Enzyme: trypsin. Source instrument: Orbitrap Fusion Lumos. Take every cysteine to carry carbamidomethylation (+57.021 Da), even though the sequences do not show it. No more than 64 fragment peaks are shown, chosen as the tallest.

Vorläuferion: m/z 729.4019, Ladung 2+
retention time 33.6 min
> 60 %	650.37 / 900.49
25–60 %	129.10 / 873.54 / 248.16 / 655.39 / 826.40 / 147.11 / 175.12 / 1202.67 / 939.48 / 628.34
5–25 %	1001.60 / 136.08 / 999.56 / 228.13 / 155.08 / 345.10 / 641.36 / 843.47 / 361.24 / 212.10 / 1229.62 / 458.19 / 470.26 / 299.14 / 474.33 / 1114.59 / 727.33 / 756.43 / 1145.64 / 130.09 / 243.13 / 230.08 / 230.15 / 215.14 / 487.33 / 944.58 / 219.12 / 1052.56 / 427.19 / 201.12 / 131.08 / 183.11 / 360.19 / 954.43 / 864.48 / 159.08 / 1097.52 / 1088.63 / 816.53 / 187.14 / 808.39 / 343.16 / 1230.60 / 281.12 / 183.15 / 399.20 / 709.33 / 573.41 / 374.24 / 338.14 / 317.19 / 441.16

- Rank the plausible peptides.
  #1 SAPGGSGAGGSVVIITK (confidence 0.99)

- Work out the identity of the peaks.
  y1-H2O 129.10; y1-NH3 130.09; a2 131.08; y1 147.11; b2 159.08; PGG internal 212.10; a3 228.13; y2-H2O 230.15; y2 248.16; PGGS internal 299.14; y3 361.24; PGGSGA internal 427.19; y4 474.33; y15-H2O²⁺ 641.36; y15²⁺ 650.37; y9 873.54; y10 944.58; y11 1001.60; y12 1088.63; y13 1145.64; y14 1202.67

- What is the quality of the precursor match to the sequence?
  The calculated value is m/z 729.4016, and the resulting error is +0.5 ppm.

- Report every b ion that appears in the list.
  b2.